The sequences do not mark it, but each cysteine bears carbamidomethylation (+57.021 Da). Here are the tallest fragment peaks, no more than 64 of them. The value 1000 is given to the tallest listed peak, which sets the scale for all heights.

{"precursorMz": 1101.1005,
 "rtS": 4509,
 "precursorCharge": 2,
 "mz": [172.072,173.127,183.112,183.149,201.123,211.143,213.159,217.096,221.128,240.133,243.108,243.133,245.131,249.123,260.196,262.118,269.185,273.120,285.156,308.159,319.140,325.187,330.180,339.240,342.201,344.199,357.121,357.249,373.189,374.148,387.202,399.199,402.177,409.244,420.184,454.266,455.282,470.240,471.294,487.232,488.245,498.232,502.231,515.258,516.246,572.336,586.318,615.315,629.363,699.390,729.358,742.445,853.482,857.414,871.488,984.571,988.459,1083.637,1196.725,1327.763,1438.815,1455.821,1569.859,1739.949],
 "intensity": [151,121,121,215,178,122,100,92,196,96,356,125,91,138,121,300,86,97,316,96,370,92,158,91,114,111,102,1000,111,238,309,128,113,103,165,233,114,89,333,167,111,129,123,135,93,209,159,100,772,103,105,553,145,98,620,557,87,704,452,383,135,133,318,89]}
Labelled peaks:
y2 260.196
y3 357.249
y4 471.294
y5 572.336
y6 629.363
y7 742.445
y8 871.488
y9 984.571
y10 1083.637
y11 1196.725
y12 1327.763
y13 1455.821
y14 1569.859
b2 201.123
y3-H2O 339.240
y4-NH3 454.266
y8-H2O 853.482
b2-H2O 183.112
b3-H2O 330.180
b5-NH3 502.231
b6-NH3 615.315
b7-NH3 729.358
b8-NH3 857.414
b9-NH3 988.459
a2 173.127
internal NG 172.072
internal PL-CO 183.149
internal PL 211.143
internal IV 213.159
internal TF-CO 221.128
internal NQ 243.108
internal IE 243.133
internal MI 245.131
internal TF 249.123
internal FN 262.118
internal GTN 273.120
internal NGL 285.156
internal FNG 319.140
internal NPL 325.187
internal VIE 342.201
internal MIV 344.199
internal QMI 373.189
internal NQM 374.148
internal NGLN 399.199
internal TFNG 420.184
internal IVIE 455.282
internal LNQM 487.232
Candidates:
1. VTFNGLNQMIVIELGTNPLK | near certain, 99%
Modified residues: none
Monoisotopic mass: 2200.1926 Da
Precursor error: -2.8 ppm
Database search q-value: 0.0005
Source protein: Decorin (DCN, P07585)
Location: 168-187
Organism: Homo sapiens
Observed mass: 2200.186 Da

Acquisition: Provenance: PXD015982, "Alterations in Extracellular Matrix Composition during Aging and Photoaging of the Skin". This one is from Homo sapiens. Sample details: material: skin, forearm (sun-exposed); extract: cellular fraction (NaCl/CHAPS). The sample was digested using trypsin. Instrument used: LTQ Orbitrap Velos.